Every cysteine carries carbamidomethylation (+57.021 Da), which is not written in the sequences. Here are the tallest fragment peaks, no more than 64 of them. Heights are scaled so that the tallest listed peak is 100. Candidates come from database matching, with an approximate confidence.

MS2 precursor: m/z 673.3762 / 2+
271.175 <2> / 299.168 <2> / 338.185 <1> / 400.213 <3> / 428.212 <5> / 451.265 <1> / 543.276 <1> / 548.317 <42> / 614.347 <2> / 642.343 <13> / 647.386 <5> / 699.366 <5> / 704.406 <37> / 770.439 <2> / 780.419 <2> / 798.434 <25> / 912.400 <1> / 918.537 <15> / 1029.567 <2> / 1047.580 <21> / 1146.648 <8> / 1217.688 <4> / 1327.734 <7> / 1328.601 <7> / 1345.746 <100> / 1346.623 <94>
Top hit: AGAVEK(hib)GVPLYR
Match confidence: very likely
Mods: hydroxyisobutyrylation on K6; Molecular formula: C61H100N16O18; Theoretical neutral mass: 1344.7402 Da; Precursor error: -1.7 ppm; Matched intensity: 72%
Interpreted peaks: [(271.175, "a4"), (299.168, "b4"), (338.185, "y2"), (428.212, "b5"), (451.265, "y3"), (548.317, "y4"), (614.347, "a6"), (642.343, "b6"), (647.386, "y5"), (699.366, "b7"), (704.406, "y6"), (770.439, "a8"), (780.419, "b8-H2O"), (798.434, "b8"), (918.537, "y7"), (1029.567, "y8-H2O"), (1047.580, "y8"), (1146.648, "y9"), (1217.688, "y10"), (1345.746, "prec")]

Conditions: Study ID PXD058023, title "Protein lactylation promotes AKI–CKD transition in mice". Derived from Mus musculus. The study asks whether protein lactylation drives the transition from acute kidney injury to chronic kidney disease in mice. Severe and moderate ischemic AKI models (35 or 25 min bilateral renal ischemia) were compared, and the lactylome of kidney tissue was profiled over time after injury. Peptides were produced with trypsin as the protease. These spectra were measured on timsTOF Pro. Peaks come from MaxQuant's processed lists, in which most multiply charged fragments are given as 1+.